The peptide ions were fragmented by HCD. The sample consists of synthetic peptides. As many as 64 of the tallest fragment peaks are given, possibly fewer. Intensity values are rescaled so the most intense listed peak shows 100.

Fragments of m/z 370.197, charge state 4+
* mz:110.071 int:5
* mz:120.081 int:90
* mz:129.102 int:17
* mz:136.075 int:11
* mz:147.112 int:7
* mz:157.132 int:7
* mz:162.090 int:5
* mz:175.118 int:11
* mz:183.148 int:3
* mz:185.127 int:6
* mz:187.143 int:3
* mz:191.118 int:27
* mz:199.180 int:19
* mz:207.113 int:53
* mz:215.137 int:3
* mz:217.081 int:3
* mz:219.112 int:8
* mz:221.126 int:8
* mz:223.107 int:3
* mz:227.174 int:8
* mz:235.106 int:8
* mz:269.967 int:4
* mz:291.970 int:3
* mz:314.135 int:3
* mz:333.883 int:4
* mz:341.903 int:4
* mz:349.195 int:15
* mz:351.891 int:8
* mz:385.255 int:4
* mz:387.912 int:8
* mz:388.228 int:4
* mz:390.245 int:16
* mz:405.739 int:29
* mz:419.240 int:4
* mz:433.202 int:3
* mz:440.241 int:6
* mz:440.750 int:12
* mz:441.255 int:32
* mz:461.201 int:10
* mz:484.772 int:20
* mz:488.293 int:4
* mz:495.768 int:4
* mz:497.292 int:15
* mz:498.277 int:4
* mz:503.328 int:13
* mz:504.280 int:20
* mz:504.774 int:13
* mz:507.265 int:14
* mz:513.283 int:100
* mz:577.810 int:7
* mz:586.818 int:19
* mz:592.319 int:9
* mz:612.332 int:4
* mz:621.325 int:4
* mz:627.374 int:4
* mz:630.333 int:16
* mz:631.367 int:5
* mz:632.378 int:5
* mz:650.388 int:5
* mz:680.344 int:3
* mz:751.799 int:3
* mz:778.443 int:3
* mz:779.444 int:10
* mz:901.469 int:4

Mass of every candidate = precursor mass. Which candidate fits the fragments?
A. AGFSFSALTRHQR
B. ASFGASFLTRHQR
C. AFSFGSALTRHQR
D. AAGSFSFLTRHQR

C

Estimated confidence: firm
Marked peaks: 513.283 y9++, 120.081 Imm-F, 207.113 internal-FS-CO, 441.255 y7++, 405.739 y6++, 191.118 a2, 484.772 y8++, 504.280 y9-H2O++, 586.818 y10++, 630.333 y11++, 349.195 y5++, 504.774 y9-NH3++, 175.118 y1, 219.112 b2, 235.106 internal-FS, 157.132 internal-AL-CO, 577.810 y10-H2O++, 185.127 internal-AL, 110.071 Imm-H, 621.325 y11-H2O++, 187.143 internal-LT-CO, 215.137 internal-LT